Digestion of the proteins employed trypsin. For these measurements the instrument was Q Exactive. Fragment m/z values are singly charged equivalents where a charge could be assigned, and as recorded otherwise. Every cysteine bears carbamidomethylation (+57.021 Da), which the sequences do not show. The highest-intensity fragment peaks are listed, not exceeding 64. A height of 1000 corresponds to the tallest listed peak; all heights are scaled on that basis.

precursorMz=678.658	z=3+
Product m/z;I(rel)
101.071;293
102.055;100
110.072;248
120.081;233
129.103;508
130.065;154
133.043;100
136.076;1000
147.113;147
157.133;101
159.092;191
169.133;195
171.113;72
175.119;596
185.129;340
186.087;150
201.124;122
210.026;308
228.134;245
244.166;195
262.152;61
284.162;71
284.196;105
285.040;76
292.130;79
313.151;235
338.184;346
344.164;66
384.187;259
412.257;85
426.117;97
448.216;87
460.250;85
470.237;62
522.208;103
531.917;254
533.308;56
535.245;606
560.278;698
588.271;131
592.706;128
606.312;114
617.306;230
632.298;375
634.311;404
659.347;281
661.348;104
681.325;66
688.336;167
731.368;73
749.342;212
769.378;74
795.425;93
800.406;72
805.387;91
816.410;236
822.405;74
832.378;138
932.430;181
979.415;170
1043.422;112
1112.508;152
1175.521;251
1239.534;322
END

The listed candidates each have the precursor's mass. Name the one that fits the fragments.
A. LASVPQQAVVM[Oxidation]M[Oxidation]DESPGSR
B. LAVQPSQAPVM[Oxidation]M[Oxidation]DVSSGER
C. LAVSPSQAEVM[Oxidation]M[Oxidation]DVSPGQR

Candidate B: LAVQPSQAPVM[Oxidation]M[Oxidation]DVSSGER. Tally of matched b and y ions: 7 for A, 12 for B and 4 for C.

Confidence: 99%
Peak labels:
imm Q: 101.07
imm E: 102.06
a2: 157.13
y1: 175.12
b2: 185.13
b3: 284.20
int(QPS): 313.15
int(PVM[Oxidation]): 344.16
int(PSQA): 384.19
b4: 412.26
y4: 448.22
y9^2: 522.21
y5: 535.25
y6: 634.31
y7: 749.34
b8: 795.43
y8-64: 832.38
y9-64: 979.42
y9: 1043.42
y11: 1239.53